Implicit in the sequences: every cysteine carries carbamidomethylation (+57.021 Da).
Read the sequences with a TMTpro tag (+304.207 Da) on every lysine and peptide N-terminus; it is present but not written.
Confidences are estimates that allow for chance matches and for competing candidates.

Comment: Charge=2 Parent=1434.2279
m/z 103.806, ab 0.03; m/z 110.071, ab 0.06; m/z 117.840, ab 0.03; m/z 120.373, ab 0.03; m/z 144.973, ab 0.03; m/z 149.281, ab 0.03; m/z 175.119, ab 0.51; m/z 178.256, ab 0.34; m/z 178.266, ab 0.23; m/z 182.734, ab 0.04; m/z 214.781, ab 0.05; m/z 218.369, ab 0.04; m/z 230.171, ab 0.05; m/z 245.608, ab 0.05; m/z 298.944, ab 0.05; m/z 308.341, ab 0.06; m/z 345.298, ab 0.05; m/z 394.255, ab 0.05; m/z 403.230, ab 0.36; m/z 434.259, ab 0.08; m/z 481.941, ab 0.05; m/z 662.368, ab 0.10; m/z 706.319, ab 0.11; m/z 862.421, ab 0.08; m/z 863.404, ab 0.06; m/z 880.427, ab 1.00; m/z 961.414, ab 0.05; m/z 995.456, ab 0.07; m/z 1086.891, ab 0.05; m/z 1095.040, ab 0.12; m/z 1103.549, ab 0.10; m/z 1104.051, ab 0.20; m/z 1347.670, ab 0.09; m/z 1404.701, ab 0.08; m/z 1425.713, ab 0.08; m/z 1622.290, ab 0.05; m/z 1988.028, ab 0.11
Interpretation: EIDQEAAVEVSQLRDPQHDLDR
Assignment confidence: 90%
Mods: only the fixed ones; Theoretical neutral mass: 2866.4382 Da; Backbone bonds with an ion: 6 of 21; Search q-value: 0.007; From protein: Cytochrome b-c1 complex subunit Rieske, mitochondrial (Uqcrfs1, Q9CR68); Order not fixed by the main ion series: I2-D3, Q4-R14, P16-D19, L20-D21
Matched peaks:
880.43	y7
175.12	y1
403.23	y3
1104.05	y19 2+ 13C
1095.04	y19-NH3 2+
1988.03	b15
706.32	PQHDLD internal
1103.55	y19 2+
662.37	b3
862.42	y7-H2O
434.26	b1
1425.71	prec-NH3 2+
995.46	y8
863.40	y7-NH3
110.07	imm. H

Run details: Species: Mus musculus. Sample conditions: material: heart. Proteins were digested with trypsin. MS2 spectra: HCD, acquired on Orbitrap Fusion Lumos.